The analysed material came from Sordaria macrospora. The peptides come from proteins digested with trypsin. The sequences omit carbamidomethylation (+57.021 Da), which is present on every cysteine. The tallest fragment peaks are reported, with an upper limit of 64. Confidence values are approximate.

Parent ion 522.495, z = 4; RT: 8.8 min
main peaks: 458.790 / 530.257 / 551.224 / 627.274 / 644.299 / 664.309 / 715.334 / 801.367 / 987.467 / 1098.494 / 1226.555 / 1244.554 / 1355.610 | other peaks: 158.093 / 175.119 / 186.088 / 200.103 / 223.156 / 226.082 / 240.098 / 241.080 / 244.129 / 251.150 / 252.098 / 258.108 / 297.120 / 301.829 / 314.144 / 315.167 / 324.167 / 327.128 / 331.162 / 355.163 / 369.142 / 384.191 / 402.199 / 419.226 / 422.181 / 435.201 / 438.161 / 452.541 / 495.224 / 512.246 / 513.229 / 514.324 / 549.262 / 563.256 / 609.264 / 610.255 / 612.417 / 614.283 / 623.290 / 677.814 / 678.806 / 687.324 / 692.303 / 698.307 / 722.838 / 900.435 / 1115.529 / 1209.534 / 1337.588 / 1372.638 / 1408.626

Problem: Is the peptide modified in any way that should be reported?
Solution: No, none.

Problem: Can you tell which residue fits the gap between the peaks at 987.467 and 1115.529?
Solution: A gap of 128.062 fits glutamine (Q), residue mass 128.059.

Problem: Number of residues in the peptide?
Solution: 18 residues in total.

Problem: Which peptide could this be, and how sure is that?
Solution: KDSAQNAQEQSVHIESCR
Match confidence: very high

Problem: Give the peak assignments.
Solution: 801.367 y6, 1355.610 y11-NH3, 664.309 y5, 644.299 b6, 987.467 y8, 551.224 y4, 1098.494 y9-NH3, 1226.555 y10-H2O, 715.334 b7, 530.257 b5, 627.274 b6-NH3, 402.199 b4, 422.181 y3, 1115.529 y9, 900.435 y7, 1372.638 y11, 698.307 b7-NH3, 244.129 b2, 549.262 y9-H2O++, 513.229 b5-NH3, 677.814 y11-H2O++, 240.098 internal-QE-H2O, 175.119 y1, 258.108 internal-QE, 314.144 internal-AQN, 384.191 b4-H2O, 158.093 y1-NH3, 200.103 internal-AQ, 331.162 b3, 324.167 internal-SVH, 251.150 internal-HI, 512.246 b5-H2O, 223.156 internal-HI-CO, 186.088 internal-NA, 315.167 internal-QSV

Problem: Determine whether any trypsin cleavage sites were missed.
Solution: Yes: after K1 (1 in all).

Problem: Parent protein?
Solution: RNB domain-containing protein (SMACR_07544, A0A8S8ZWR5), residues 1093 to 1110.